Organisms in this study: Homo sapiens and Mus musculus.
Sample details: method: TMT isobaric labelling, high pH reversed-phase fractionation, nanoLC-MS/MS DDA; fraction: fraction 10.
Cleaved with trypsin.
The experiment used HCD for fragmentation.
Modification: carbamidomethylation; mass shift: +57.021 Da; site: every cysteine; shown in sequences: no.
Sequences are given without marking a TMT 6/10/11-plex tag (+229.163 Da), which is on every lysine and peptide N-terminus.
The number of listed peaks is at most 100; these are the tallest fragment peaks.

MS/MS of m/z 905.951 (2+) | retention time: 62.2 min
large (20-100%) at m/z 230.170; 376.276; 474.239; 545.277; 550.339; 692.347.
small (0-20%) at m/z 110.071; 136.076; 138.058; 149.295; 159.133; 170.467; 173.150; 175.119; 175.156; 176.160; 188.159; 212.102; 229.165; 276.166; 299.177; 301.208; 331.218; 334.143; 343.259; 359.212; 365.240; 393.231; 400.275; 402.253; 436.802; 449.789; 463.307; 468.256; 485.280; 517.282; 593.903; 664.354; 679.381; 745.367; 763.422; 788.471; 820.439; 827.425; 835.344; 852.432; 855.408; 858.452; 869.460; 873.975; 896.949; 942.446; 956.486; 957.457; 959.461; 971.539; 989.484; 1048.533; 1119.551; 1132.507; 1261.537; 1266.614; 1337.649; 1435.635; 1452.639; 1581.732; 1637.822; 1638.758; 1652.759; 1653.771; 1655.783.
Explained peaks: [(376.276, "y1"), (463.307, "y2"), (550.339, "y3"), (679.381, "y4"), (869.460, "y5"), (956.486, "y6"), (1119.551, "y7"), (1266.614, "y8"), (1337.649, "y9"), (359.212, "b1"), (474.239, "b2"), (545.277, "b3"), (692.347, "b4"), (855.408, "b5"), (942.446, "b6"), (1132.507, "b7"), (1435.635, "b10"), (852.432, "y5-NH3"), (331.218, "a1"), (517.282, "a3"), (664.354, "a4"), (896.949, "precursor-H2O 2+"), (136.076, "immonium Y"), (230.170, "tag ion")]
ID: EDAFYSW[Trp->Kynurenin]ESSK
ID confidence: 90%
Alternatives: -
Modified residues: oxidation to kynurenine on W7
Formula: C76[13C]8H121N15[15N]2O27
Matched intensity: 62%
Cleavages seen: 10 of 10
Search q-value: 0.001
Order not shown by the fragments: none